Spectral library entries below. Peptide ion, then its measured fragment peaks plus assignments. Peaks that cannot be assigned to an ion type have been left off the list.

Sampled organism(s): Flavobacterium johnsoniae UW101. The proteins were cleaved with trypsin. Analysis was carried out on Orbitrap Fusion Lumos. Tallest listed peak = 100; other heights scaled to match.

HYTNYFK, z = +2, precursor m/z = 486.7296
> 101.106 = 7.8 "imm K"
> 110.070 = 95.8 "imm H"
> 120.080 = 37.4 "imm F"
> 129.101 = 100.0 "y1-H2O"
> 130.085 = 32.3 "y1-NH3"
> 136.075 = 45.5 "imm Y"
> 147.112 = 62.1 "y1"
> 273.134 = 36.3 "a2"
> 294.180 = 24.9 "y2"
> 301.129 = 27.5 "b2"
> 379.160 = 11.5 "int. YTN"
> 516.218 = 41.9 "b4"
> 651.287 = 17.8 "a5"
> 679.280 = 32.2 "b5"
> 835.393 = 12.9 "y6"
Certainty: 95%